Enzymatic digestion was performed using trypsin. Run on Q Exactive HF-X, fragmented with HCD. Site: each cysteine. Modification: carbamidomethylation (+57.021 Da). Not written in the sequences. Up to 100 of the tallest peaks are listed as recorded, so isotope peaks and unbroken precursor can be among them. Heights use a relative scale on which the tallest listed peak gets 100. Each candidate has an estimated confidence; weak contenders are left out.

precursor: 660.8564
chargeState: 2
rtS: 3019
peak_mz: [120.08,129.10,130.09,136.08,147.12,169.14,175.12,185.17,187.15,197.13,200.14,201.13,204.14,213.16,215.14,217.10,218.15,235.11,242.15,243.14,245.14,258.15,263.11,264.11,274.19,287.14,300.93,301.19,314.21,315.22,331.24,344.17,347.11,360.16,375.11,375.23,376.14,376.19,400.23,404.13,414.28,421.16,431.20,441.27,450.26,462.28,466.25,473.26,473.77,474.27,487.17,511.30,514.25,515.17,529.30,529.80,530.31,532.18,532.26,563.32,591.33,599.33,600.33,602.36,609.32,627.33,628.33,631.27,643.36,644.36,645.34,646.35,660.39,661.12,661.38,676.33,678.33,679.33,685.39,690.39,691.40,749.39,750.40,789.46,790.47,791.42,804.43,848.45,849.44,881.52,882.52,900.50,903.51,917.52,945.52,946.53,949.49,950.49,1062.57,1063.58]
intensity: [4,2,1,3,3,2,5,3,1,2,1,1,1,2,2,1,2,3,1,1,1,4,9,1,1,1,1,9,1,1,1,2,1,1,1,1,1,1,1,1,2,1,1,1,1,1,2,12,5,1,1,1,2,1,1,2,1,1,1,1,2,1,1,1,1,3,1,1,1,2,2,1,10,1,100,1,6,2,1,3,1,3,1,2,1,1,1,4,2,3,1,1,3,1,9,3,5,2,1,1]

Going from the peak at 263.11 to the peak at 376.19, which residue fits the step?
The interval measures 113.08 and matches leucine or isoleucine (L/I), residue mass 113.08.

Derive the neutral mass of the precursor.
It comes to 1319.698 Da, via (m/z − 1.00728) × 2.

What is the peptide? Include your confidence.
* FDIPVM(+15.99)STLPGK | 0.99

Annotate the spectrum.
473.26 = y9++; 263.11 = b2+; 945.52 = y9+; 301.19 = y3+; 473.77 = y9++ 13C; 120.08 = imm(F); 881.52 = y9-CH4SO+; 946.53 = y9+ 13C; 147.12 = y1+; 235.11 = a2+; 749.39 = y7+; 529.80 = y10++; 129.10 = y1-H2O+; 645.34 = PVM(+15.99)STL internal; 344.17 = PVM(+15.99) internal; 414.28 = y4+; 204.14 = y2+; 441.27 = y9-CH4SO++; 602.36 = y6+; 130.09 = y1-NH3+; 264.11 = b2+ 13C; 685.39 = y7-CH4SO+; 431.20 = PVM(+15.99)S internal; 750.40 = y7+ 13C; 474.27 = y9++ 13C2; 376.19 = b3+